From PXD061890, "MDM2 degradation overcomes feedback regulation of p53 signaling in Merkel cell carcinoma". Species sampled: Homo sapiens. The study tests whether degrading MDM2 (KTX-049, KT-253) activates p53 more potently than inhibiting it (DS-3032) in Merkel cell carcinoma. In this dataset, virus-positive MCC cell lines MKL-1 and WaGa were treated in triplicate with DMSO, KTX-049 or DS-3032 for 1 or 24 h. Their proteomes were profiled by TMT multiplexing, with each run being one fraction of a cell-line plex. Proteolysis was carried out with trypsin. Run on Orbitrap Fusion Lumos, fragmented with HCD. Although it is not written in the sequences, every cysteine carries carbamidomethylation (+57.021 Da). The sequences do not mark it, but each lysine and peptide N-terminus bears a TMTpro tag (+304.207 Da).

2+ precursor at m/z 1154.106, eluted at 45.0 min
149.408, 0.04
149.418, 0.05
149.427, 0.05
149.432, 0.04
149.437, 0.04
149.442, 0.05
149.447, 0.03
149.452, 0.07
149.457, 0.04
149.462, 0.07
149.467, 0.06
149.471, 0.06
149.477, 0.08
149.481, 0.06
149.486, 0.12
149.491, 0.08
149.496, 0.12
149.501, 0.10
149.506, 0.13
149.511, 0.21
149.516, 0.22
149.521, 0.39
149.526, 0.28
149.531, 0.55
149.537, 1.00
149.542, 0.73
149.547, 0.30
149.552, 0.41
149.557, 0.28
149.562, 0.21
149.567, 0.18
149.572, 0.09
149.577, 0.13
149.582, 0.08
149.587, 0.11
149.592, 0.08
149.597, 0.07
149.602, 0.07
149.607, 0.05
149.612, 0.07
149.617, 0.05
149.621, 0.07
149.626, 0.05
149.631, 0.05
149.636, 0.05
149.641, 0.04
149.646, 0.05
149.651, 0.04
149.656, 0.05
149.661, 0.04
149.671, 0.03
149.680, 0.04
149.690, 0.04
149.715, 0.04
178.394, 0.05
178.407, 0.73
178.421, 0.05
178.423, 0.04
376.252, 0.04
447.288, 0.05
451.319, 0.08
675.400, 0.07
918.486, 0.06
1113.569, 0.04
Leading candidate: unassigned